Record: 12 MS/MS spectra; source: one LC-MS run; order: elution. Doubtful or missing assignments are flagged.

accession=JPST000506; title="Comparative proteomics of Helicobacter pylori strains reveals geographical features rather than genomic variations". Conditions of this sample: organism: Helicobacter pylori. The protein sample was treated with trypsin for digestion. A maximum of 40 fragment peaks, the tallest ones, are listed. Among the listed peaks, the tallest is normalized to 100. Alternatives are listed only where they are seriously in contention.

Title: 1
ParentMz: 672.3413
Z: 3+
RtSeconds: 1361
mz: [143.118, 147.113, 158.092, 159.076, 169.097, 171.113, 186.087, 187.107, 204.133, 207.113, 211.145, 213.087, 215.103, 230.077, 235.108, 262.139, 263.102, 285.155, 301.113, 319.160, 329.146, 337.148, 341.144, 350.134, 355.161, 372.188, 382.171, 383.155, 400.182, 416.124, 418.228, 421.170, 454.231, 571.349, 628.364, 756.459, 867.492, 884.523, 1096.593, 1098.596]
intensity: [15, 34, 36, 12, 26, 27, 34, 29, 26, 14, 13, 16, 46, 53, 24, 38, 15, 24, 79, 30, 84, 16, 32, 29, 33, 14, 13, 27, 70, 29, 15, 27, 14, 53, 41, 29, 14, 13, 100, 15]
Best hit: VDNAVASFDPDQKPIVDK[+57.0215] (40%); VDNAVASFDPDQKPIVD[+57.0215]K (30%)
Localization is not certain.
Fragment ions (first sequence): AV-CO internal (143.12), NA-CO internal (158.09), AS internal (159.08), AV internal (171.11), NA internal (186.09), a2 (187.11), y1 (204.13), SF-CO internal (207.11), PI internal (211.15), DP internal (213.09), b2 (215.10), DN internal (230.08), SF internal (235.11), FD internal (263.10), NAV internal (285.16), DNA internal (301.11), y2 (319.16), b3 (329.15), PDQ internal (341.14), SFD internal (350.13), a4 (372.19), b4-H2O (382.17), b4-NH3 (383.16), b4 (400.18), y3 (418.23), ASFD internal (421.17), y5 (628.36), y6 (756.46), y7-NH3 (867.49), y7 (884.52), y9 (1096.59)

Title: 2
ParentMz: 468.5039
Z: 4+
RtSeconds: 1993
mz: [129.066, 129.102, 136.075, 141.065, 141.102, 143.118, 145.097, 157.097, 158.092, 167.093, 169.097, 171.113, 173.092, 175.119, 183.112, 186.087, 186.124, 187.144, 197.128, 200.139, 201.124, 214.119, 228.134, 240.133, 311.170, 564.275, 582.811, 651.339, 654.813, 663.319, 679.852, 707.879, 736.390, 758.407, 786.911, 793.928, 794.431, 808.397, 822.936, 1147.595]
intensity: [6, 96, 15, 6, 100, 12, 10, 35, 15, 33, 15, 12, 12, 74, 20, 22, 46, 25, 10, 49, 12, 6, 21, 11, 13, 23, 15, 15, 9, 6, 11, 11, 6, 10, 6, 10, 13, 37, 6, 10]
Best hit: [+57.0215]-AGVATIHSLRPFPYER (60%); AGVATIH[+57.0215]SLRPFPYER (15%)
Localization is not certain.
Fragment ions (first sequence): b1 (129.07), imm(Y) (136.08), a2 (158.09), y1 (175.12), b2 (186.09), GVA internal (228.13), y4 (564.28), y9++ (582.81), y10++ (651.34), y11++ (707.88), y12++ (758.41), y13++ (793.93), y13++ M+1 (794.43), y6 (808.40), y9-NH3 (1147.60)

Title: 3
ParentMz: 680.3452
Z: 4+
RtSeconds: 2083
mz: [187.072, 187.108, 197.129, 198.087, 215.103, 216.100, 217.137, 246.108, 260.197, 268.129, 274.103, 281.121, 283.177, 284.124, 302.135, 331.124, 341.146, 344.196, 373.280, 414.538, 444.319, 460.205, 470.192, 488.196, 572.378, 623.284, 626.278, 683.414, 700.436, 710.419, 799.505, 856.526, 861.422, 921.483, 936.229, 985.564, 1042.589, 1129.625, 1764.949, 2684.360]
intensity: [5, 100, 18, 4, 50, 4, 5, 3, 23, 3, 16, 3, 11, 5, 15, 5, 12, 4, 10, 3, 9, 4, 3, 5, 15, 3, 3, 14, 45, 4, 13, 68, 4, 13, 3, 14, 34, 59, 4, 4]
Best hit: LTYFYGYFQDPRYFDAISPLIK as its M+1 isotope (50%); LTYFYGYFQ[+0.9840]DPRYFDAISPLIK (10%)
A deamidated peptide is hard to tell from a heavier isotope of the unmodified one.
Fragment ions (first sequence): b2-H2O (197.13), y2 (260.20), QDP internal (341.15), y3 (373.28), y12++ (710.42), y8 (856.53), y9-H2O (985.56)

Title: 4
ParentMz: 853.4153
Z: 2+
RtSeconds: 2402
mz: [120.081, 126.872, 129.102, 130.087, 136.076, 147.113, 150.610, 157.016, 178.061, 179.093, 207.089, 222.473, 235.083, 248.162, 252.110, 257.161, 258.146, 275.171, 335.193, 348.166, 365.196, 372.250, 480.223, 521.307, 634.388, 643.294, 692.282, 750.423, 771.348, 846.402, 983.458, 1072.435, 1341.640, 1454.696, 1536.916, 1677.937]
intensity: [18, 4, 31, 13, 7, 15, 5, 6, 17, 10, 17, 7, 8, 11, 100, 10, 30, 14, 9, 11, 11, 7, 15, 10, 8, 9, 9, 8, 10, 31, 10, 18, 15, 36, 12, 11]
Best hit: GH[+57.0215]LDYQEGDLFVQK (45%); [+57.0215]-GHLDYQEGDLFVQK (25%)
Localization is not certain.
Fragment ions (first sequence): imm(F) (120.08), y1-H2O (129.10), y1-NH3 (130.09), imm(Y) (136.08), y1 (147.11), b2 (252.11), y2-H2O (257.16), y2-NH3 (258.15), y2 (275.17), b3 (365.20), b4 (480.22), y4 (521.31), y5 (634.39), b5 (643.29), b6 (771.35), b9 (1072.44), y11 (1341.64), y12 (1454.70)

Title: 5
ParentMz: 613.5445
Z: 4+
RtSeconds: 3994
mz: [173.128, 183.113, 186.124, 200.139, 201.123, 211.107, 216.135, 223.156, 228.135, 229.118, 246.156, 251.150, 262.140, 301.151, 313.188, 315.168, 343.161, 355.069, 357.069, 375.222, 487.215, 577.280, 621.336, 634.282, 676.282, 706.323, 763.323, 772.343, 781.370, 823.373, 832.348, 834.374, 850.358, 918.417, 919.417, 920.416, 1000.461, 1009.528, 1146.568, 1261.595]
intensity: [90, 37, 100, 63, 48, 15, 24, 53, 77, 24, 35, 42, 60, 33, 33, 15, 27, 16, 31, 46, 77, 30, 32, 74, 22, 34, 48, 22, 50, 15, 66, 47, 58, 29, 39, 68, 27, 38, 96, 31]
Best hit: [+57.0215]-KDDAFESLNLDPSKQESDLDK (70%)
Fragment ions: SL-CO internal (173.13), SL-H2O internal (183.11), b1 (186.12), LN-CO internal (200.14), SL internal (201.12), SK internal (216.14), LN internal (228.14), LD internal (229.12), y2 (262.14), b2 (301.15), PSK internal (313.19), SLN internal (315.17), NLD internal (343.16), y3 (375.22), b4 (487.22), y5 (577.28), b5 (634.28), y6 (706.32), b6 (763.32), b7-H2O (832.35), y7 (834.37), b7 (850.36), y10 (1146.57), y11 (1261.60)

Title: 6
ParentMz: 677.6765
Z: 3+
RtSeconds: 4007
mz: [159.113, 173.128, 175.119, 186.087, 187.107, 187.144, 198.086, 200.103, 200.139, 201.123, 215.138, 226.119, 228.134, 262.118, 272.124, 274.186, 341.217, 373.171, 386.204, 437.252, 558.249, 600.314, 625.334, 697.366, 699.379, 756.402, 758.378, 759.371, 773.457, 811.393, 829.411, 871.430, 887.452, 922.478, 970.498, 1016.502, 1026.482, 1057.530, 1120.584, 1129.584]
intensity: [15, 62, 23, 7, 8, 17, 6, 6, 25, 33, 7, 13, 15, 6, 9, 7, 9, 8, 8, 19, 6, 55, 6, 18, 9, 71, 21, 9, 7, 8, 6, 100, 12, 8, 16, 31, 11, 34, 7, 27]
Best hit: TVGQSGLEAQSVDGVYYVR as its M+3 isotope (99%)
Formula: C88H138N24O31
Fragment ions: SV-CO internal (159.11), a2 (173.13), y1 (175.12), GQ internal (186.09), SV internal (187.11), AQ internal (200.10), b2 (201.12), VDG internal (272.12), y2 (274.19), b4 (386.20), y3 (437.25), y4 (600.31), b7-H2O (625.33), y5 (699.38), y6 (756.40), y7 (871.43), y8 (970.50), y9 (1057.53)

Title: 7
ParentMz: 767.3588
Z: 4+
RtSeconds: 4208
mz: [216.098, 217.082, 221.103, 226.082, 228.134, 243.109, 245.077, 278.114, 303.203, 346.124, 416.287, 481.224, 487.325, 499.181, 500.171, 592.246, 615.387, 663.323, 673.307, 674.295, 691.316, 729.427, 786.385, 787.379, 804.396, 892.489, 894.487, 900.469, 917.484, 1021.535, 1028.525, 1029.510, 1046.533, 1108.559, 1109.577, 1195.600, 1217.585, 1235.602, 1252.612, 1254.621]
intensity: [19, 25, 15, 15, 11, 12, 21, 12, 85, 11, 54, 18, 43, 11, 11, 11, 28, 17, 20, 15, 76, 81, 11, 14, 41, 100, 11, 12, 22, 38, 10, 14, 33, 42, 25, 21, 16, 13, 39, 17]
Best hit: ENH[+57.0215]MQVLLEGNTDEFGSSEYNQALGVK (10%); ENHM[+57.0215]QVLLEGNTDEFGSSEYNQALGVK (10%)
Localization is not certain.
Fragment ions (first sequence): a2 (216.10), TD internal (217.08), b2-H2O (226.08), QV internal (228.13), NQ internal (243.11), DE internal (245.08), YN internal (278.11), y3 (303.20), TDE internal (346.12), y4 (416.29), y5 (487.33), y6 (615.39), y7 (729.43), y8 (892.49), y9 (1021.54), y10 (1108.56), y10 M+1 (1109.58), y11 (1195.60), y12-NH3 (1235.60), y12 (1252.61)

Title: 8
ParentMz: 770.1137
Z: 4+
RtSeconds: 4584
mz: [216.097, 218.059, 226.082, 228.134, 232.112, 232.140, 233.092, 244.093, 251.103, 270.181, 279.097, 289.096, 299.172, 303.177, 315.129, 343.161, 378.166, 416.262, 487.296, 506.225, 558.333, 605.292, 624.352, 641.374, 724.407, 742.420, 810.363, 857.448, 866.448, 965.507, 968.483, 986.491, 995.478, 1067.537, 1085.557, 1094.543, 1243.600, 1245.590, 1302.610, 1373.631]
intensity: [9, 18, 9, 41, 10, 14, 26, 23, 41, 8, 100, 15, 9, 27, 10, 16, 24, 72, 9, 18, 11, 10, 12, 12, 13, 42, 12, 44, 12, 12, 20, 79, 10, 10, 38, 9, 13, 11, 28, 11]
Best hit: YDVQVAIHTDTLNEAGC[+57.0215]VEDTM[+57.0215]AAIAGR (30%)
Fragment ions: y2 (232.14), a2 (251.10), b2 (279.10), AGC[+57.0215] internal (289.10), QVA internal (299.17), y3 (303.18), NEA internal (315.13), DVQ internal (343.16), b3 (378.17), y4 (416.26), y5 (487.30), b4 (506.23), y6 (558.33), b5 (605.29), b11 (1243.60)

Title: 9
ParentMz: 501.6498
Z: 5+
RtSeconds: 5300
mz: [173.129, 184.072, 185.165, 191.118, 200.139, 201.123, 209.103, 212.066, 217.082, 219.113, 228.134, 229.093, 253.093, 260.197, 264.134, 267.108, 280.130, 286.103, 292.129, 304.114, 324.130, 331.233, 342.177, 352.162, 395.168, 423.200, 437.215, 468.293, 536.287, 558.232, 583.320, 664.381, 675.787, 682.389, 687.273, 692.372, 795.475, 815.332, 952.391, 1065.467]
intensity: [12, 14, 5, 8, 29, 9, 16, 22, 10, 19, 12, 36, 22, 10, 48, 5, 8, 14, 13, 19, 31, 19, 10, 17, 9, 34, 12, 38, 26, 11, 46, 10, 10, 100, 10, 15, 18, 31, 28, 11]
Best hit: [+57.0215]-AYEHEQHISESINNIVDHAIK (70%)
Fragment ions: IS-CO internal (173.13), IS internal (201.12), HA internal (209.10), SE internal (217.08), y6+++ (228.13), NN internal (229.09), DH internal (253.09), y2 (260.20), a2 (264.13), EH internal (267.11), SES-H2O internal (286.10), b2 (292.13), SES internal (304.11), DHA internal (324.13), y3 (331.23), INN internal (342.18), VDH internal (352.16), HEQ internal (395.17), VDHA internal (423.20), DHAI internal (437.22), y4 (468.29), b4 (558.23), y5 (583.32), y6-H2O (664.38), b11-H2O++ (675.79), y6 (682.39), b5 (687.27), y7 (795.48), b6 (815.33), b7 (952.39), b8 (1065.47)

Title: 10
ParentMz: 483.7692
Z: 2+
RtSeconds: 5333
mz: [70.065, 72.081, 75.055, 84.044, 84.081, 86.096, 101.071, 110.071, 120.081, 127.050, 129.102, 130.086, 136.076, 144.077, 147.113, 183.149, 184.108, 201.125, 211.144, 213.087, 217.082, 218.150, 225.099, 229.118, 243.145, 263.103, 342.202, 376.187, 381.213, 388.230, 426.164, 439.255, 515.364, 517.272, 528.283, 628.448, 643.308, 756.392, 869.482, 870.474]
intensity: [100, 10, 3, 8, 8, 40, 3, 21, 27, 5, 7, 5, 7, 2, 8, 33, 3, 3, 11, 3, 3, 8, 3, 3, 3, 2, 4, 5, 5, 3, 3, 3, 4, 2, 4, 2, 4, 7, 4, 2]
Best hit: PLLDFYAK (99%)
Formula: C48H71N9O12; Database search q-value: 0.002
Fragment ions: imm(P) (70.07), imm(K-NH3) (84.08), imm(L/I) (86.10), imm(F) (120.08), y1-H2O (129.10), y1-NH3 (130.09), imm(Y) (136.08), y1 (147.11), a2 (183.15), y2-NH3 (201.13), b2 (211.14), y2 (218.15), LD internal (229.12), DF internal (263.10), LLD internal (342.20), LDF internal (376.19), y3 (381.21), DFY internal (426.16), b4 (439.26), y4 (528.28), y5 (643.31), y6 (756.39), y7 (869.48), y7 M+1 (870.47)

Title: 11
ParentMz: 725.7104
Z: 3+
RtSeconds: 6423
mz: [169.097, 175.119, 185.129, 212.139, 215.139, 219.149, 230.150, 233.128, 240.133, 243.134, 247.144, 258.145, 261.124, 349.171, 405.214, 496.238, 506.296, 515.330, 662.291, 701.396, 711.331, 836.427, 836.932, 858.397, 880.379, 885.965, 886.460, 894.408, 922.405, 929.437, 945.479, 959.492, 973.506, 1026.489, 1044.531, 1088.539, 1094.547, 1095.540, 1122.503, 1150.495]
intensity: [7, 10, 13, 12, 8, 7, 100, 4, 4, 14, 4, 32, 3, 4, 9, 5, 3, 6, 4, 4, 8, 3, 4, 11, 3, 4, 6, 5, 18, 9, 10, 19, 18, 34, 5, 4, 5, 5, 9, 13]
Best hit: [+57.0215]-SIFVEANRLDGNTGENLIR (35%)
Fragment ions: y1 (175.12), FV-CO internal (219.15), a2 (230.15), b2-H2O (240.13), FV internal (247.14), b2 (258.15), b3 (405.21), y4 (515.33), y6 (701.40), y15++ (836.43), y15++ M+1 (836.93), y16++ (885.97), y16++ M+1 (886.46), y17++ (959.49), y9 (973.51), y10 (1088.54)

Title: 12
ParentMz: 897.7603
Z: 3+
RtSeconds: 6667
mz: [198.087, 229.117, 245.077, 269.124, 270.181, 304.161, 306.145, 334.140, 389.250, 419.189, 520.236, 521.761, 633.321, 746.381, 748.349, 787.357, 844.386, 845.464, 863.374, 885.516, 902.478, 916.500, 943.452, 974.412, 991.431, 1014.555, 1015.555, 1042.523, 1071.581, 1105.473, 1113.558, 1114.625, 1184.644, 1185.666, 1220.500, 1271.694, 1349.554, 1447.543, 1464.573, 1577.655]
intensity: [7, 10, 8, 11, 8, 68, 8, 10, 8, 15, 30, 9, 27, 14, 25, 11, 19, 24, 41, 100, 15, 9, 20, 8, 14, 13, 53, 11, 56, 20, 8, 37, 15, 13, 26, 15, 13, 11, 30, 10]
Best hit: [+57.0215]-AVEGGKFVGLVIDEDNQDDLTDER (55%); AVE[+57.0215]GGKFVGLVIDEDNQDDLTDER (10%); AVEGGK[+57.0215]FVGLVIDEDNQDDLTDER (10%)
Localization is not certain.
Fragment ions (first sequence): VE internal (229.12), DE internal (245.08), VGL internal (270.18), y2 (304.16), y3 (419.19), y4 (520.24), y5 (633.32), b7 (746.38), y6 (748.35), y7 (863.37), b9 (902.48), y8-NH3 (974.41), y8 (991.43), b10 (1015.56), y9 (1105.47), b11 (1114.63), y10 (1220.50), y11 (1349.55), y12-NH3 (1447.54), y12 (1464.57), y13 (1577.66)